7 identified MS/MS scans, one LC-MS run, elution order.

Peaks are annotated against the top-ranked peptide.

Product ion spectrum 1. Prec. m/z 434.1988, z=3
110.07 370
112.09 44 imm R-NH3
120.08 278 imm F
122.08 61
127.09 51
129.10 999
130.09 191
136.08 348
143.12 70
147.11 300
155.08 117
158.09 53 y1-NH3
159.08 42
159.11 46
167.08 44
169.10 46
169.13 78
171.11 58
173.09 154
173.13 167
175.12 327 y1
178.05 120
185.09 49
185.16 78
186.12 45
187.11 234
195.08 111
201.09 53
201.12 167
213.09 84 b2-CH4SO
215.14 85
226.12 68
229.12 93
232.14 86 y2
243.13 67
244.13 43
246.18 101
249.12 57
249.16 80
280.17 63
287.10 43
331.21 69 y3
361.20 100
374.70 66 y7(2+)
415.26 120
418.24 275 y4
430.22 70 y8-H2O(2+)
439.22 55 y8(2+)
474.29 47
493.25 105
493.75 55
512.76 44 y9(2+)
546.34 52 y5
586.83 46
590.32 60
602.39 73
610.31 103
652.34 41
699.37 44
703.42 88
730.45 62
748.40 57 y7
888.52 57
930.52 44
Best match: M[Oxidation]EFESDKSVGR (confident)
Mods: oxidation on M1 | Monoisotopic mass: 1299.5765 Da | Bond coverage: 8 of 10 | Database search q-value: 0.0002

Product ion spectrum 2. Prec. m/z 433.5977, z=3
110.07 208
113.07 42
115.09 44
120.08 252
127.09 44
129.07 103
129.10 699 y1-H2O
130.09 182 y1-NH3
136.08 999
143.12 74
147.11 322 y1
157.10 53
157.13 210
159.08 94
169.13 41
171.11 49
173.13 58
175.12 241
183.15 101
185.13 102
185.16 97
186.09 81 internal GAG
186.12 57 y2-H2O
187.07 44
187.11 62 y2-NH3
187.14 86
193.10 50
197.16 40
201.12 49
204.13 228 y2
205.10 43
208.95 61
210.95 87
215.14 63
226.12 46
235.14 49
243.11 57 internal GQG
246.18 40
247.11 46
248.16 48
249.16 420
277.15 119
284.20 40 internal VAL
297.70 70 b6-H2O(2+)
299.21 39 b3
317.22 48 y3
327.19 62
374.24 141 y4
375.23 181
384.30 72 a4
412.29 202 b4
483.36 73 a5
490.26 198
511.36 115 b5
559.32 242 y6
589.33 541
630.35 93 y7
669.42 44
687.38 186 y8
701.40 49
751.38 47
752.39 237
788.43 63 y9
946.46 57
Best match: KVALVTGAGQGIGK (confident)
Mods: none | Monoisotopic mass: 1297.7718 Da | Bond coverage: 10 of 13 | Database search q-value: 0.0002

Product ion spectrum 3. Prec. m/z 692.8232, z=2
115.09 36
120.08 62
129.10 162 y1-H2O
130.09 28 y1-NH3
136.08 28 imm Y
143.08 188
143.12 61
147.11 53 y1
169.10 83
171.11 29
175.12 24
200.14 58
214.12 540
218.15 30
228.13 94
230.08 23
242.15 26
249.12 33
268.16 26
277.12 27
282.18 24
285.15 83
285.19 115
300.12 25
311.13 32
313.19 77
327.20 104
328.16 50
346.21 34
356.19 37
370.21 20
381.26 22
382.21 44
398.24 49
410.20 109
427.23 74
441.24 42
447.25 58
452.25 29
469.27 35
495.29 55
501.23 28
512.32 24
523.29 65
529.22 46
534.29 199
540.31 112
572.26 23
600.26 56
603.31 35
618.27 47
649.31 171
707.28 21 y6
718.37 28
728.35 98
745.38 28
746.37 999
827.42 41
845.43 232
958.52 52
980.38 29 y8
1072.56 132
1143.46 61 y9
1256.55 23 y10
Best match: KLYSWNDESDK (probable)
Mods: none | Monoisotopic mass: 1383.6307 Da | Bond coverage: 5 of 10 | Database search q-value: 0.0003
Further peaks fit a co-eluting peptide: GAAQNIIPSSTGAAK (2+, m/z 693.37): y2 218.15, b4 328.16, y4 346.21, y5 447.25, y6 534.29, y8 718.37

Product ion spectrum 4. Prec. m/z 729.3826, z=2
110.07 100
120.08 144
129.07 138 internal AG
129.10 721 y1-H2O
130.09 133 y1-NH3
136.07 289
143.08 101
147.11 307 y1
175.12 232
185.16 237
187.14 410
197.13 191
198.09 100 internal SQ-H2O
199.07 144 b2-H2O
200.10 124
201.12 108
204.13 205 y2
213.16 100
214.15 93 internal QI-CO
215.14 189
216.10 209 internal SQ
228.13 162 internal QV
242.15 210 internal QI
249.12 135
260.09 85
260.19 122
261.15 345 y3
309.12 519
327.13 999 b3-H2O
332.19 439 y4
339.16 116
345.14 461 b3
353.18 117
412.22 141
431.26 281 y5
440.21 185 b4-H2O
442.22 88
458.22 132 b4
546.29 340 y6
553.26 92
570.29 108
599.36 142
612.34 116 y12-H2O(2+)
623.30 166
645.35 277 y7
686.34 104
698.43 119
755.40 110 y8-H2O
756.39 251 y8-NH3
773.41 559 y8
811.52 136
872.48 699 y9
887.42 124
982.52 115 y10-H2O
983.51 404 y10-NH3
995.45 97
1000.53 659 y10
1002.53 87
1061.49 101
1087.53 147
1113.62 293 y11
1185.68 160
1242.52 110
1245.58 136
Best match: ESQIQVQVDVAGGK (confident)
Mods: none | Monoisotopic mass: 1456.7522 Da | Bond coverage: 11 of 13 | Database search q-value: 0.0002

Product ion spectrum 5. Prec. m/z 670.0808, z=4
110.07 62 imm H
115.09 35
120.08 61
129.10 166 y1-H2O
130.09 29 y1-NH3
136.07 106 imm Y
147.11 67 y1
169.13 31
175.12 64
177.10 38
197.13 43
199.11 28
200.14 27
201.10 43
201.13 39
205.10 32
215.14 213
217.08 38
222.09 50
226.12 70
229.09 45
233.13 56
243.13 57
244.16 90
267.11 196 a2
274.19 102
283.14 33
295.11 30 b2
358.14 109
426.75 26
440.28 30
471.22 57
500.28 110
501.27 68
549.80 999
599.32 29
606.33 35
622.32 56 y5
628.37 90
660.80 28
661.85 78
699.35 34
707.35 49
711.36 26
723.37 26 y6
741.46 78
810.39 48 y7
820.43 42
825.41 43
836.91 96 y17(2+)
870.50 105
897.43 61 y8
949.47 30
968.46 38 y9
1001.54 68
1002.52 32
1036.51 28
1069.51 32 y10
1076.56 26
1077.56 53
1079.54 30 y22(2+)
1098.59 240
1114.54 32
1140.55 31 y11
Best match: MYPQGVETVPGHGLAATASSTDTMKK (probable)
Mods: none | Monoisotopic mass: 2676.2887 Da | Bond coverage: 11 of 25 | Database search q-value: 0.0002

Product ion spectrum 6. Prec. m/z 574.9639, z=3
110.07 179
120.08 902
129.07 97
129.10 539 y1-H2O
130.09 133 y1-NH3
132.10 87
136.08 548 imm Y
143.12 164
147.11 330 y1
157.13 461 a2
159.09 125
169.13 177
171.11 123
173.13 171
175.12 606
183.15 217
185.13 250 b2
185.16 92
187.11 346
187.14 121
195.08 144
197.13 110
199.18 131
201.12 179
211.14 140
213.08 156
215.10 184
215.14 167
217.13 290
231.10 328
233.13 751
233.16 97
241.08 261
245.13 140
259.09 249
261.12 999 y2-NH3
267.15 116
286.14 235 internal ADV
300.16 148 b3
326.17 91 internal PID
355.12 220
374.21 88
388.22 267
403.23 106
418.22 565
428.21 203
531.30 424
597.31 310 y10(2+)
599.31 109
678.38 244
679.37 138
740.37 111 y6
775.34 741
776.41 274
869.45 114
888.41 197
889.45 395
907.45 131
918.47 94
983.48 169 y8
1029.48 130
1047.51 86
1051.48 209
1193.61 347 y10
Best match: LADVMPIDKAVEYMK (probable)
Mods: none | Monoisotopic mass: 1721.8732 Da | Bond coverage: 6 of 14 | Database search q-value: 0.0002

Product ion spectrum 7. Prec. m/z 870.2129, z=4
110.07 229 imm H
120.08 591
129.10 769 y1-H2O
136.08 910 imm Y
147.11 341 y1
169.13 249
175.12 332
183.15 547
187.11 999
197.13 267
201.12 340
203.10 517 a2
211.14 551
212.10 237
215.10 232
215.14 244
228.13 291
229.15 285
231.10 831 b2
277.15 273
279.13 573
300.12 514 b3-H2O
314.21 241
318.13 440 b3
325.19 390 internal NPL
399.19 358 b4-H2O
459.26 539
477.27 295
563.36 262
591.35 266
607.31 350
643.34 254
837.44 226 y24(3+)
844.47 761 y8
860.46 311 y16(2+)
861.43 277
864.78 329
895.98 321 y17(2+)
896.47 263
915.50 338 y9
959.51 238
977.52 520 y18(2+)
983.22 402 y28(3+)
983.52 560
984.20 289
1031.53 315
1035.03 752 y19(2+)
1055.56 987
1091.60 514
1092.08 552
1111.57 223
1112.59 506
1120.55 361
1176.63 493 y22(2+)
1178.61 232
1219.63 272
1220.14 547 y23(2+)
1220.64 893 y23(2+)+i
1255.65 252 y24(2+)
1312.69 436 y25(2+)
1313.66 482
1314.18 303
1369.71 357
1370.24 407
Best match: TESVNPLLNASGLIDYASVRPEHVAPAVETLSK (probable)
Mods: none | Monoisotopic mass: 3476.8151 Da | Bond coverage: 14 of 32 | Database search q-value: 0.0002

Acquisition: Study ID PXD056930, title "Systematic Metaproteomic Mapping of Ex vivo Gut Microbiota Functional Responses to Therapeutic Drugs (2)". The study tests how 312 therapeutic compounds affect the metaproteomes of six ex vivo cultured human gut microbiota, looking at functional redundancy and antimicrobial resistance proteins. This deposit holds two label-free runs from the drug-screen plates. Sample details: organism: human gut metagenome; material: feces (ex vivo cultured gut microbiota). The protein sample was treated with trypsin for digestion. Recorded with HCD fragmentation (instrument: Orbitrap Exploris 480).